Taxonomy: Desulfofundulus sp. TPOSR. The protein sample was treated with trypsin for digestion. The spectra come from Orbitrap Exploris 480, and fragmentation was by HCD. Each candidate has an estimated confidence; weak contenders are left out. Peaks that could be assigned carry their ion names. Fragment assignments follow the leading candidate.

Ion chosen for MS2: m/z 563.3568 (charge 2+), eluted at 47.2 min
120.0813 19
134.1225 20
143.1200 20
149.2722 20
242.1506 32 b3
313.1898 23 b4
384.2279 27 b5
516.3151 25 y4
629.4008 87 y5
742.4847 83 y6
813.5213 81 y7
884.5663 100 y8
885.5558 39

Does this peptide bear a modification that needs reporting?
The answer is no.

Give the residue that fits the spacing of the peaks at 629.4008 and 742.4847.
The gap amounts to 113.0839; the matching residue is leucine or isoleucine (L/I) at residue mass 113.0841.

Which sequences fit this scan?
  AGIAAILEVLR - 0.99